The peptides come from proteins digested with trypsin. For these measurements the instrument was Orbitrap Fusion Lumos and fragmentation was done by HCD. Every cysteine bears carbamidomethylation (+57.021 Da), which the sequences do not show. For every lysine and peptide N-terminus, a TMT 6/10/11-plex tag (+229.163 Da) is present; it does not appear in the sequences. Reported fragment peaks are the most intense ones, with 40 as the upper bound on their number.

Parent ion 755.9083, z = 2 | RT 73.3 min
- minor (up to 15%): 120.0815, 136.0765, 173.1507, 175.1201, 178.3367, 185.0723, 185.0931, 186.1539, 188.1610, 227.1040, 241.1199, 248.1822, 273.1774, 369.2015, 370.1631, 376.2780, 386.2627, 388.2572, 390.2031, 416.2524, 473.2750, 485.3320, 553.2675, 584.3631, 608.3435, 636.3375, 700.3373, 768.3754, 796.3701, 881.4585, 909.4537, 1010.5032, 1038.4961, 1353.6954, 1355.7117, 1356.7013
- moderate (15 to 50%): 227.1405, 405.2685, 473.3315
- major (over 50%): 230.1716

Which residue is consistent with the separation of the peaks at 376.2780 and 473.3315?
Taking the difference yields 97.0535, in agreement with proline (P), residue mass 97.0528.

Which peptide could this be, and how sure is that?
  WGYCLEPK	0.99

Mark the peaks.
230.1716 (whole tag) | 473.3315 (y2+) | 376.2780 (y1+) | 796.3701 (b4+) | 1038.4961 (b6+) | 136.0765 (immonium Y) | 416.2524 (b1+) | 473.2750 (b2+) | 636.3375 (b3+) | 909.4537 (b5+) | 1010.5032 (a6+) | 608.3435 (a3+) | 388.2572 (a1+) | 768.3754 (a4+) | 881.4585 (a5+) | 584.3631 (y3-H2O+)

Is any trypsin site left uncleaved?
No, none.

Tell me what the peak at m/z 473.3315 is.
The peak at m/z 473.3315 belongs to y2+, i.e. the last 2 residues (PK), charge 1+.

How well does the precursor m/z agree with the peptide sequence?
The error is -2.3 ppm relative to the theoretical m/z of 755.9101.